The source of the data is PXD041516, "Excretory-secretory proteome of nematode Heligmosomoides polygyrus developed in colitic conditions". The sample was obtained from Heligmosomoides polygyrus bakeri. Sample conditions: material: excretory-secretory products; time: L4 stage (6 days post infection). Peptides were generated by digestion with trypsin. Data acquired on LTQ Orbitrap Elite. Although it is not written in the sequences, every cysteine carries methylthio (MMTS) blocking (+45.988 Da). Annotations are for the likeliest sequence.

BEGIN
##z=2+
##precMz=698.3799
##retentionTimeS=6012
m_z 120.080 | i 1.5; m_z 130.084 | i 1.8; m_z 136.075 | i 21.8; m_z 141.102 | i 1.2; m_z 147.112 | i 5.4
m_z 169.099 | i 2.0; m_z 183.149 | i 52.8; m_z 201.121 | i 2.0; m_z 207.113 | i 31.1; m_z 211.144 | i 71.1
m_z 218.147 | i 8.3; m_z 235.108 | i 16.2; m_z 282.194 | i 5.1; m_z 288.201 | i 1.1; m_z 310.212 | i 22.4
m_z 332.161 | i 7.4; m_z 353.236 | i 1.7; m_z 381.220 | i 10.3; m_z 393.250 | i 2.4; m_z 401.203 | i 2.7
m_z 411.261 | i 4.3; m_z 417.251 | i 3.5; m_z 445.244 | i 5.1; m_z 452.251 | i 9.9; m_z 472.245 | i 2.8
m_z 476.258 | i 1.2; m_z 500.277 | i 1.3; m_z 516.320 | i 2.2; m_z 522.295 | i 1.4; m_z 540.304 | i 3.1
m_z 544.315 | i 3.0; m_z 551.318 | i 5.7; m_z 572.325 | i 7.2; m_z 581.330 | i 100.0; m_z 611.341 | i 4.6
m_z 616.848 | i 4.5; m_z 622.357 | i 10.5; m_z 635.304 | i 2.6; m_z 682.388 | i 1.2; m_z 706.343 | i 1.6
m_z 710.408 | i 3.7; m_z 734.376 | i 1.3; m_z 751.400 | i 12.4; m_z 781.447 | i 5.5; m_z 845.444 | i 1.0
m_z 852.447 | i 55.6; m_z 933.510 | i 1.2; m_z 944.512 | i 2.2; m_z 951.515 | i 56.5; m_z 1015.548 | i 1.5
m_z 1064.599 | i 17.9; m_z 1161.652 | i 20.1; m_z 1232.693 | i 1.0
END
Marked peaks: 136.075 Imm-Y | 141.102 internal AP-CO | 147.112 y1+ | 169.099 internal AP | 183.149 internal PL-CO | 201.121 y2-NH3+ | 207.113 a2+ | 211.144 internal PL | 218.147 y2+ | 235.108 b2+ | 310.212 internal PLV | 332.161 b3+ | 401.203 internal VTEA | 411.261 internal PLVT | 417.251 a4+ | 445.244 b4+ | 452.251 y4+ | 476.258 y9++ | 516.320 a5+ | 540.304 internal PLVTE | 544.315 b5+ | 551.318 y5+ | 572.325 y11-H2O++ | 581.330 y11++ | 611.341 internal PLVTEA | 616.848 y12++ | 622.357 y6+ | 734.376 y7-NH3+ | 751.400 y7+ | 845.444 b8+ | 852.447 y8+ | 933.510 y9-H2O+ | 944.512 b9+ | 951.515 y9+ | 1015.548 b10+ | 1064.599 y10+ | 1161.652 y11+ | 1232.693 y12+
Candidates:
  YAPLVTEAVAYAK (0.99)
PTMs: none; Molecular formula: C66H102N14O19; Calculated mass: 1394.7446 Da; Share of listed intensity explained: 93%; Protein: Transaldolase (HPBE_LOCUS9806, A0A183FQ32); Order not shown by the fragments: none